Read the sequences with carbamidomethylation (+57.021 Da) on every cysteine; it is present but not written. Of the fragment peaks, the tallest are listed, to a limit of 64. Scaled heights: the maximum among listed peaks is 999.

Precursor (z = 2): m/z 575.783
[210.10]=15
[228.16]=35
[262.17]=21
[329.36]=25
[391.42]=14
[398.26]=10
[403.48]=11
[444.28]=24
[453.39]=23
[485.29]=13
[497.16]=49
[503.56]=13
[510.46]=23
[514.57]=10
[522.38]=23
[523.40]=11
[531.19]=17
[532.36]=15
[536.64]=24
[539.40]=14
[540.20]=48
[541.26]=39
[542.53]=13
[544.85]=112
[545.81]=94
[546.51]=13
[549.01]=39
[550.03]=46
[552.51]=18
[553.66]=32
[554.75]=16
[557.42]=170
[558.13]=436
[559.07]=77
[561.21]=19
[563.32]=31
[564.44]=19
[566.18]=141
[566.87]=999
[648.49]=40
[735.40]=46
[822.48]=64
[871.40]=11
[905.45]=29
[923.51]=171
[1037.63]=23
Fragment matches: b2+ at 228.16, y2+ at 262.17, b3+ at 329.36, y9-H2O++ at 453.39, b5-H2O+ at 485.29, y10-H2O++ at 510.46, precursor-H2O++ at 566.87, y6+ at 648.49, y7+ at 735.40, y8+ at 822.48, y9-H2O+ at 905.45, y9+ at 923.51, y10+ at 1037.63
Proposed sequence: INTSSGTVEDK - 0.99
Molecular formula: C46H79N13O21 | Explained intensity: 48% | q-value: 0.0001

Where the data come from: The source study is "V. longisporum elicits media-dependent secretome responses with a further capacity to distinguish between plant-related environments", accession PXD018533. The biological source of the sample is Verticillium longisporum. The sample: strain: Vl43; material: culture supernatant (exoproteome); medium: simulated xylem medium; time: 4 days in test medium after 4 days pre-culture. Protease for the digest: trypsin. Acquisition: CID on LTQ Orbitrap Velos. Fragment masses are of low resolution, good to about 0.5 m/z.